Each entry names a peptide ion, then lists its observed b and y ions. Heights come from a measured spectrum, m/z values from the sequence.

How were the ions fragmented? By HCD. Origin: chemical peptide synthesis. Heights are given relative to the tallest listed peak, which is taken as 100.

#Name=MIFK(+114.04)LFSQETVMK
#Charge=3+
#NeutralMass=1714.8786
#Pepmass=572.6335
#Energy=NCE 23
147.113[2] (y1),
245.132[18] (b2),
278.153[3] (y2),
392.200[2] (b3),
411.705[2] (y7^2),
447.749[2] (b6^2),
478.269[2] (y4),
485.239[3] (y8^2),
491.265[2] (b7^2),
541.781[2] (y9^2),
607.312[4] (y5),
634.338[2] (b4),
662.850[10] (y10^2),
735.371[5] (y6),
736.384[100] (y11^2),
747.422[3] (b5),
792.926[15] (y12^2),
822.403[11] (y7),
894.491[2] (b6),
969.471[6] (y8),
1082.555[4] (y9)
END

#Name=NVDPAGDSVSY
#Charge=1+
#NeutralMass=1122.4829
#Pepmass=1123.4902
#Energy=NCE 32
182.081[4] (y1),
214.119[77] (b2),
269.113[23] (y2),
329.146[68] (b3),
426.198[27] (b4),
497.235[15] (b5),
554.257[24] (b6),
669.284[14] (b7),
756.316[53] (b8),
795.352[100] (y8),
855.384[23] (b9)
END

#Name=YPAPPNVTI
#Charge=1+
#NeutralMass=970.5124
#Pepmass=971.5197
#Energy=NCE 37
233.150[5] (y2),
261.123[24] (b2),
332.160[11] (b3),
429.213[9] (b4),
543.314[20] (y5),
640.366[100] (y6),
711.404[6] (y7),
739.377[3] (b7)
END

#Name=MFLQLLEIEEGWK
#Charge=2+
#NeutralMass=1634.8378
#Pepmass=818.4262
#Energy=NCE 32
147.113[11] (y1),
279.116[99] (b2),
333.192[11] (y2),
390.214[33] (y3),
392.200[37] (b3),
519.256[30] (y4),
520.259[22] (b4),
633.343[12] (b5),
648.299[31] (y5),
746.427[3] (b6),
761.383[35] (y6),
890.425[59] (y7),
1003.509[100] (y8),
1116.594[81] (y9),
1117.596[18] (b9),
1244.652[34] (y10),
1357.736[27] (y11),
1504.805[5] (y12)
END

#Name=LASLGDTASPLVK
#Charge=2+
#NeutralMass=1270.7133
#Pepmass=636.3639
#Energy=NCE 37
147.113[14] (y1),
185.128[73] (b2),
246.181[22] (y2),
272.160[47] (b3),
359.265[5] (y3),
456.318[94] (y4),
543.350[31] (y5),
614.387[17] (y6),
715.435[30] (y7),
830.462[19] (y8),
887.483[100] (y9),
1000.567[14] (y10),
1087.599[24] (y11),
1158.636[7] (y12)
END

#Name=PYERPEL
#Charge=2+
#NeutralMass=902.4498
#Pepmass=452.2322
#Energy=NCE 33
132.102[5] (y1),
261.123[4] (b2),
358.197[8] (y3),
386.685[3] (b6^2),
514.298[8] (y4),
546.267[2] (b4),
643.341[41] (y5),
772.362[2] (b6),
806.404[100] (y6)
END

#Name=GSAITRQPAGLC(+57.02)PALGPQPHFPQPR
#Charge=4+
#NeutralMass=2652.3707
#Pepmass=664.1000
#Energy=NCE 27
145.061[2] (b2),
175.119[3] (y1),
216.098[2] (b3),
272.172[3] (y2),
329.182[4] (b4),
406.225[1] (b8^2),
439.735[3] (y7^2),
441.743[3] (b9^2),
470.254[3] (b10^2),
481.261[18] (y13^3),
497.283[9] (y4),
526.796[10] (b11^2),
534.605[12] (y14^3),
552.291[5] (y9^2),
580.802[16] (y10^2),
586.331[3] (b6),
606.811[13] (b12^2),
637.344[15] (y11^2),
644.352[4] (y5),
647.337[3] (y18^3),
672.862[8] (y12^2),
690.856[1] (b14^2),
714.389[6] (b7),
721.389[100] (y13^2),
742.057[3] (y20^3),
775.739[9] (y21^3),
801.404[21] (y14^2),
813.434[6] (y22^3),
837.113[2] (y23^3),
878.463[10] (y7),
882.479[5] (b9),
886.457[6] (y16^2),
921.975[2] (y17^2),
939.501[7] (b10),
1052.585[13] (b11),
1103.574[3] (y9),
1160.596[3] (y10),
1212.615[7] (b12)
END

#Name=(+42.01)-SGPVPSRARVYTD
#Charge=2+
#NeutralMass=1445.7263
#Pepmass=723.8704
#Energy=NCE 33
235.092[3] (y2),
284.124[7] (b3),
383.193[2] (b4),
475.762[5] (b9^2),
532.778[2] (y9^2),
606.828[2] (b11^2),
630.838[1] (y11^2),
657.352[5] (b12^2),
659.349[2] (y12^2),
723.378[4] (b7),
724.362[100] (y6)
END

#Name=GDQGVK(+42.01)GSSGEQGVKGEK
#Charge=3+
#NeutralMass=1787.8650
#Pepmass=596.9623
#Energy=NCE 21
173.056[10] (b2),
301.114[12] (b3),
358.136[7] (b4),
457.204[14] (b5),
458.212[2] (b10^2),
466.246[2] (y9^2),
509.762[3] (y10^2),
553.278[6] (y11^2),
581.789[63] (y12^2),
627.310[11] (b6),
666.841[96] (y13^2),
716.376[19] (y14^2),
744.886[100] (y15^2),
808.916[15] (y16^2)
END